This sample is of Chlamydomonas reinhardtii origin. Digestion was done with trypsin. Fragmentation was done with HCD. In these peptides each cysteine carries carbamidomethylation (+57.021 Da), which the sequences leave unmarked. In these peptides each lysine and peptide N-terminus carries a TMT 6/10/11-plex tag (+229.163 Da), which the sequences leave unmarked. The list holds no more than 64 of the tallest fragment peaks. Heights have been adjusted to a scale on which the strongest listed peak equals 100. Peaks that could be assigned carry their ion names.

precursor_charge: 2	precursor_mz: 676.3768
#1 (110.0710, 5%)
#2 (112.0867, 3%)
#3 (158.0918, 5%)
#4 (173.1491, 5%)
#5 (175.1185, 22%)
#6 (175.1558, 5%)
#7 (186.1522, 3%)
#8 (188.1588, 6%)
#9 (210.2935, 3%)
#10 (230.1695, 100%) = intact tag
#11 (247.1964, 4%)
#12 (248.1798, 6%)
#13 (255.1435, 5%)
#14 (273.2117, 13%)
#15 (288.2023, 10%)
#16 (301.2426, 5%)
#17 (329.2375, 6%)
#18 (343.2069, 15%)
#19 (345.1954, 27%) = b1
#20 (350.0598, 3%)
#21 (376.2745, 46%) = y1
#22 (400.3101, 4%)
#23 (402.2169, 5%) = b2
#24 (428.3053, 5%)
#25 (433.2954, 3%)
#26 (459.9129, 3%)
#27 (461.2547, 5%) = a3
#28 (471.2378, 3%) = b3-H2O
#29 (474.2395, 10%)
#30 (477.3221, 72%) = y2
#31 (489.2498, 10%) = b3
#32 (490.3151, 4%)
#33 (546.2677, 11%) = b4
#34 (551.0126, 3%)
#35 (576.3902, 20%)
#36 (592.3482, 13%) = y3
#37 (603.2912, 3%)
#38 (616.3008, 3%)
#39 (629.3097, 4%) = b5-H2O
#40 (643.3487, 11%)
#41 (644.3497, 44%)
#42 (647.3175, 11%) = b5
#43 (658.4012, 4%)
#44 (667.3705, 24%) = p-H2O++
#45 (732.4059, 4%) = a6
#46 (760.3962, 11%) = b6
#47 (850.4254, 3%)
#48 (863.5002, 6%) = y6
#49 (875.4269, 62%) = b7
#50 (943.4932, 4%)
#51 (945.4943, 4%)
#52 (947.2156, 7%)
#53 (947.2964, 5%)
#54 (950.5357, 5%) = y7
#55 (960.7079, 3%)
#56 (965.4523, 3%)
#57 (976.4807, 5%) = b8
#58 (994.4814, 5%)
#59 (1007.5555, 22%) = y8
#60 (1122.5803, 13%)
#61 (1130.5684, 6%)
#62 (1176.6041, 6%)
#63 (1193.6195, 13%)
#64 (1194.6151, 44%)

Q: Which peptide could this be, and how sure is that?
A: DGSGTIDTK [99%]

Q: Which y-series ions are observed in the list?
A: y1, y2, y3, y6, y7 and y8.

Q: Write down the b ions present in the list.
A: b1, b2, b3, b4, b5, b6, b7 and b8.